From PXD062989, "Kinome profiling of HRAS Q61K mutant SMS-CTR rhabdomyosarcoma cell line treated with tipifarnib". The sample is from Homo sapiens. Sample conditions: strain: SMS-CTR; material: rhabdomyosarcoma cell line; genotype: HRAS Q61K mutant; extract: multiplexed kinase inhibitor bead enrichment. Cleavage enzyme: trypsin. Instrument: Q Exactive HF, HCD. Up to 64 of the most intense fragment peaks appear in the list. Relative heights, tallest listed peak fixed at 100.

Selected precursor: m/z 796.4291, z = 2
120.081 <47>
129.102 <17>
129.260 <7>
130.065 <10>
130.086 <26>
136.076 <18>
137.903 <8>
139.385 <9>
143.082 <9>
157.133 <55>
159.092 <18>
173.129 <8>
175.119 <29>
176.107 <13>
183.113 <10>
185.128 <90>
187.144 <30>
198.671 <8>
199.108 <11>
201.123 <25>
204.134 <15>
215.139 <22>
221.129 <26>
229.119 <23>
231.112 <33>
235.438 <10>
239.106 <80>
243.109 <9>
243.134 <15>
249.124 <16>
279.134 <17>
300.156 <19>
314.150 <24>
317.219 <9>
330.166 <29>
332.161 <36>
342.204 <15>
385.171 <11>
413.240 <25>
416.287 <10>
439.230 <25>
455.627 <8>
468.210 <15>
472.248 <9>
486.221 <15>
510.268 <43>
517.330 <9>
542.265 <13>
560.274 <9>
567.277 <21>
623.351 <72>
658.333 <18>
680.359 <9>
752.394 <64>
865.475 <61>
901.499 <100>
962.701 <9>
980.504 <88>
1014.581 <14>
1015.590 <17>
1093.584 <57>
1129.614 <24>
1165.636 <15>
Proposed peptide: FTTIDLPTDATVIGK
Confidence in the match: firm
PTMs: none
Elemental formula: C72H118N16O24
Theoretical neutral mass: 1590.8505 Da
Precursor mass error: -4.3 ppm
Bonds covered: 8 of 14
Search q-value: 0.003
Source protein: C2 domain-containing protein 5 (C2CD5, Q86YS7)
Measured neutral mass: 1590.844 Da
Peptide ends: one end was not made by the enzyme
Order not fixed by the main ion series: F1-T2, T3-I4, P7-A10, G14-K15
Fragment ions:
120.081 imm(F)
129.102 y1-H2O
130.086 y1-NH3
204.134 y2
221.129 a2
231.112 b2-H2O
249.124 b2
317.219 y3
330.166 internal TID
332.161 b3-H2O
342.204 internal IDL
385.171 internal PTDA
416.287 y4
486.221 internal PTDAT
517.330 y5
560.274 b5-H2O
901.499 y9
1014.581 y10
1015.590 y10 isotope
1129.614 y11